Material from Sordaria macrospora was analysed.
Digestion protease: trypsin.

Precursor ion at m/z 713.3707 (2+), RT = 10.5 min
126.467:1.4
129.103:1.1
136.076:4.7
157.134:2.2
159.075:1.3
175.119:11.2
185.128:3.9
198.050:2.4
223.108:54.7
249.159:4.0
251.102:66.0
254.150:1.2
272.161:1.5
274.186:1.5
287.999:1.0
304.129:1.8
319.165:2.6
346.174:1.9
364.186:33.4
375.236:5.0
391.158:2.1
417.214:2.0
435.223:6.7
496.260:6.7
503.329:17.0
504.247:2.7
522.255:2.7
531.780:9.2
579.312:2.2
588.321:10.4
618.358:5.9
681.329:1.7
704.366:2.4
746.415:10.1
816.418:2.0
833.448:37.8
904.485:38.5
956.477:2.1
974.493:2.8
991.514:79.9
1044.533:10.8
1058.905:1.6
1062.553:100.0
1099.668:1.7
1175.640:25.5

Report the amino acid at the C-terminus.
R, that is, arginine.

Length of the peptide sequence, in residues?
The peptide is 13 residues long.

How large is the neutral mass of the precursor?
1424.727 Da, calculated as (m/z − 1.00728) × 2.

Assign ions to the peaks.
y10 1062.553
y9 991.514
b2 251.102
a2 223.108
y8 904.485
y7 833.448
b3 364.186
y11 1175.640
y4 503.329
y1 175.119
y10-H2O 1044.533
y11^2 588.321
y6 746.415
y10^2 531.780
y9^2 496.260
b4 435.223
y5 618.358
y3 375.236
imm Y 136.076
internal IA 185.128
y9-NH3 974.493
b5-H2O 504.247
b5 522.255
parent-H2O^2 704.366
y11-H2O^2 579.312
internal IA-CO 157.134
y7-NH3 816.418
b4-H2O 417.214
b3-H2O 346.174
internal IAS 272.161
y2 274.186
internal AS 159.075
internal IAS-H2O 254.150

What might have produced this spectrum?
SYIASASQDKTVR
How sure: firm, 99%